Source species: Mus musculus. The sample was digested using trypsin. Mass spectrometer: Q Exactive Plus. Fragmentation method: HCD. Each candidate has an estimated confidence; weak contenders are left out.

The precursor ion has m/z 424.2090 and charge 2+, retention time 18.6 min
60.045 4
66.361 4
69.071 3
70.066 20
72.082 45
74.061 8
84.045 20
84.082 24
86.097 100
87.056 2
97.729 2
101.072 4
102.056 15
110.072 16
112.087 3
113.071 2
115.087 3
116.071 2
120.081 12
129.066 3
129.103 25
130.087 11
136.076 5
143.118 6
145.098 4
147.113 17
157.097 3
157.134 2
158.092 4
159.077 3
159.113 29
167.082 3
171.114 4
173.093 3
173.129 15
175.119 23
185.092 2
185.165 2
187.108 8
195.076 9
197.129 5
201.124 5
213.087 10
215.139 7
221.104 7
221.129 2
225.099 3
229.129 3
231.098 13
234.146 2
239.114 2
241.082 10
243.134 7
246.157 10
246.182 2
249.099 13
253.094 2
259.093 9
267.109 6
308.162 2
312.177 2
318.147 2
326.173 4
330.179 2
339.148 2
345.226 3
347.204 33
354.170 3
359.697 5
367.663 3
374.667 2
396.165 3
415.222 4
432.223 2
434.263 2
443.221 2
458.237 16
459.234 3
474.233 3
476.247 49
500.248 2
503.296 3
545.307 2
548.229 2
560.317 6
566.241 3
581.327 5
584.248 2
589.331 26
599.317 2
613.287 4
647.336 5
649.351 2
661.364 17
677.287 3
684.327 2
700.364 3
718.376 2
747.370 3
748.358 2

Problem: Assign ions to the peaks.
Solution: 175.119 y1+ +R, 246.157 y2+ +A, 347.204 y3+ +T, 476.247 y4+ +E, 589.331 y5+ +I, 718.376 y6+ +E, 259.093 b2+ +EE, 158.092 y1-NH3+, 229.129 y2-NH3+, 330.179 y3-NH3+, 458.237 y4-H2O+, 700.364 y6-H2O+, 241.082 b2-H2O+, 354.170 b3-H2O+, 102.056 a1+, 231.098 a2+, 415.222 int. IETA, 74.061 immonium T, 84.045 immonium E-H2O, 86.097 immonium L/I, 112.087 immonium R-NH3

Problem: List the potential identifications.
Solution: EEIETAR (prob. 0.90)